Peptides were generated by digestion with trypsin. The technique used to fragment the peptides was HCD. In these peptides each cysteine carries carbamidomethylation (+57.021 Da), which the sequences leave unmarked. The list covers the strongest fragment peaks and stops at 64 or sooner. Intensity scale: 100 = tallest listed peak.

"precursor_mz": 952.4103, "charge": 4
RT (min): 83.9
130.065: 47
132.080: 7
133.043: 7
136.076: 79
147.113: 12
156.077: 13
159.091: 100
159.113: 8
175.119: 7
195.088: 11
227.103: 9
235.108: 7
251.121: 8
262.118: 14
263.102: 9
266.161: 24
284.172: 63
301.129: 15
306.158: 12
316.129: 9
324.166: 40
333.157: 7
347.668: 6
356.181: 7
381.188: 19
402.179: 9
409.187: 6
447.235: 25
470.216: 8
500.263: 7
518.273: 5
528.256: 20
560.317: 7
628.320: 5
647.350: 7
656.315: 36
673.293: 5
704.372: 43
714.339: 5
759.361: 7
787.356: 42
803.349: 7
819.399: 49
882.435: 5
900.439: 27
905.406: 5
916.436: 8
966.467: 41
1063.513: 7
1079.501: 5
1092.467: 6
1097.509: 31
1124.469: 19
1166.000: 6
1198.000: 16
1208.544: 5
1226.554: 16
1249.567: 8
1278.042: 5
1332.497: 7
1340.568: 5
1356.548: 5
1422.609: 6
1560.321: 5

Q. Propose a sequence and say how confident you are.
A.
#1 SVHGFQMLYADCYM[Oxidation]NREEFWEMFDGSLYHK [0.98]

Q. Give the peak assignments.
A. 159.091 is immonium W, 136.076 is immonium Y, 284.172 is y2+, 819.399 is y7+, 704.372 is y6+, 787.356 is b7+, 966.467 is y8+, 324.166 is b3+, 656.315 is b6+, 1097.509 is y9+, 900.439 is b8+, 447.235 is y3+, 266.161 is y2-H2O+, 528.256 is b5+, 381.188 is b4+, 1124.469 is b18++, 1226.554 is y10+, 1198.000 is b19++, 301.129 is YH internal, 306.158 is b3-H2O+, 147.113 is y1+, 195.088 is HG internal, 316.129 is WE internal, 263.102 is FD internal, 159.113 is a2+, 470.216 is HGFQ internal, 1249.567 is b11+, 759.361 is a7+, 133.043 is immonium C(cam), 560.317 is y4+, 500.263 is a5+, 235.108 is YA internal, 333.157 is GFQ internal, 647.350 is y5+, 1208.544 is y10-H2O+, 882.435 is b8-H2O+, 1079.501 is y9-H2O+, 628.320 is a6+

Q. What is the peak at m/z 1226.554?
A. At m/z 1226.554 the ion is y10+, which denotes the last 10 residues (EMFDGSLYHK), charge 1+.

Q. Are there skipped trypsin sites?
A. Missed after R16; count 1.

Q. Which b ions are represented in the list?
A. b3, b4, b5, b6, b7, b8, b11, b18 and b19.